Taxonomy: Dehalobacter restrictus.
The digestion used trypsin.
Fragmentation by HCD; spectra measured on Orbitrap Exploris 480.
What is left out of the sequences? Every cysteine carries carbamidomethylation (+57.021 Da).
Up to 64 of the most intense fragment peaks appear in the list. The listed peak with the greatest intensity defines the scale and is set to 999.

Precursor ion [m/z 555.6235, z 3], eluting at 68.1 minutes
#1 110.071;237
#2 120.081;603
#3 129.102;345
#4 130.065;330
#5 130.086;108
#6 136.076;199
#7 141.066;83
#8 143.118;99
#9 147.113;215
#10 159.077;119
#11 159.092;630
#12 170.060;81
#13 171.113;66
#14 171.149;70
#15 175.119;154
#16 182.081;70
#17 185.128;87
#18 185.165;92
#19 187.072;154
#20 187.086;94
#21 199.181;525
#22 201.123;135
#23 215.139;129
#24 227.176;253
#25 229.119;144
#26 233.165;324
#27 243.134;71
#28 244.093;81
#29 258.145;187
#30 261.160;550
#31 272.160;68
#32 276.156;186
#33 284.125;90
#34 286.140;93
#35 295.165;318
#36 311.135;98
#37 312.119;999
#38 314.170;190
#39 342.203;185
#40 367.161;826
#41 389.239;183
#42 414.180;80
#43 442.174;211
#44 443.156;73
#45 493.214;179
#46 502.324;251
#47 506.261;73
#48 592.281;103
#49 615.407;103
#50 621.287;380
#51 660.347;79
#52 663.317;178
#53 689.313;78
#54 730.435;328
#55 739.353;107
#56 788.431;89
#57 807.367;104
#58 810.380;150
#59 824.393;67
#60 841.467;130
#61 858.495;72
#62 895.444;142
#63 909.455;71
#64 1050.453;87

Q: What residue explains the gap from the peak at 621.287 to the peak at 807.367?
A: Difference 186.080, in line with tryptophan (W) (residue mass 186.079).

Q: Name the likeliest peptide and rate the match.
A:
#1 KTEFDWQDILIEK (confidence 99%)

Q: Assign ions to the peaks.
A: 120.081 (immonium F), 129.102 (y1-H2O), 130.086 (y1-NH3), 147.113 (y1), 159.092 (immonium W), 258.145 (y2-H2O), 276.156 (y2), 342.203 (internal-DIL), 389.239 (y3), 502.324 (y4), 506.261 (b4), 615.407 (y5), 621.287 (b5), 730.435 (y6), 807.367 (b6), 841.467 (y7-NH3), 858.495 (y7), 1050.453 (b8)

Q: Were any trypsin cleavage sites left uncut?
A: 1, on the C-terminal side of K1.

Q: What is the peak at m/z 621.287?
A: m/z 621.287, ion b5, the first 5 residues (KTEFD), charge 1+.

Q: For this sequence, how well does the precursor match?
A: Taking 555.6225 as the calculated m/z, the error equals +1.8 ppm.